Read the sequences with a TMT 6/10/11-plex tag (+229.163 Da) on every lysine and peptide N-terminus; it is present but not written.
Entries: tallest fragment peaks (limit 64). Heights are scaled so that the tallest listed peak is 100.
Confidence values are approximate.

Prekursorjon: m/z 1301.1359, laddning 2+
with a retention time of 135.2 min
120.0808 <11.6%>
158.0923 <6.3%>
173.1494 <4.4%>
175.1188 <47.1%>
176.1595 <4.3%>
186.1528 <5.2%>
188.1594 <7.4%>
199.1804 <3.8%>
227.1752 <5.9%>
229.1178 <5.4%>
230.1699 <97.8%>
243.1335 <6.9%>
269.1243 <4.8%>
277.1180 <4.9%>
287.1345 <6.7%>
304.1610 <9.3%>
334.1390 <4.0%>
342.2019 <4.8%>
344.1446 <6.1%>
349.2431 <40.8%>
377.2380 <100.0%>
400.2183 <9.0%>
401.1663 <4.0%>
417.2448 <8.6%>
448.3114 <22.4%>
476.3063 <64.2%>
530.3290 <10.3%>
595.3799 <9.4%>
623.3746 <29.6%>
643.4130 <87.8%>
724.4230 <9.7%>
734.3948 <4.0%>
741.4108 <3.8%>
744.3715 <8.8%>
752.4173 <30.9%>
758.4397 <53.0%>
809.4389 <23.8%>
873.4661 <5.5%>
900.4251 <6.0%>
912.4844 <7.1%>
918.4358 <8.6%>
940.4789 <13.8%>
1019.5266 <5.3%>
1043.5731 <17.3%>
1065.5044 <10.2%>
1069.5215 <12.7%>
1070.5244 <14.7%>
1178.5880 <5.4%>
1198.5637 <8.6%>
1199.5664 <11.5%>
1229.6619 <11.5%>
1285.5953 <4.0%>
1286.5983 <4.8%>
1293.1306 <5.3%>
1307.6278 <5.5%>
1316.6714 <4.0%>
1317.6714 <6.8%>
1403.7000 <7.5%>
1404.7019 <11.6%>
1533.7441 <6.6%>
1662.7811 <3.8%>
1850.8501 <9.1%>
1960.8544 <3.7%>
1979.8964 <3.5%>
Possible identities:
* FVFEGMEESGSEGLDDLLLER: 99%
Mods: only the fixed ones
Formula: C111[13C]4H178N25[15N]O40S
Theoretical neutral mass: 2600.2519 Da
Error: +2.1 ppm
Share of listed intensity explained: 87%
Organism: Drosophila melanogaster
Precursor neutral mass: 2600.257 Da
Stretches of unproven order: G10-E12, G13-L14
Matched peaks:
120.0808: F immonium
158.0923: y1-NH3
175.1188: y1
199.1804: LL-CO internal
227.1752: LL internal
229.1178: LD internal
230.1699: whole tag
243.1335: LE internal
277.1180: FE internal
287.1345: y2-NH3
304.1610: y2
334.1390: FEG internal
342.2019: DLL internal
344.1446: LDD internal
349.2431: a1
377.2380: b1
400.2183: y3-NH3
401.1663: GLDD internal
417.2448: y3
448.3114: a2
476.3063: b2
530.3290: y4
595.3799: a3
623.3746: b3
643.4130: y5
724.4230: a4
741.4108: y6-NH3
752.4173: b4
758.4397: y6
809.4389: b5
873.4661: y7
912.4844: a6
940.4789: b6
1043.5731: y9
1069.5215: b7
1070.5244: b7 M+1
1198.5637: b8
1199.5664: b8 M+1
1285.5953: b9
1286.5983: b9 M+1
1316.6714: y12
1403.7000: y13
1404.7019: y13 M+1

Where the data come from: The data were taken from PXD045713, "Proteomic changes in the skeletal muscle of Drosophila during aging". This sample is of Drosophila melanogaster origin. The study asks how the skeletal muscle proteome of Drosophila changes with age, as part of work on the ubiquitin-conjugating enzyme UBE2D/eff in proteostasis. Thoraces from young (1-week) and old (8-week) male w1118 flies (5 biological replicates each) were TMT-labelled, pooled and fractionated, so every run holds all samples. Digested with trypsin. These are HCD spectra acquired on Orbitrap Fusion.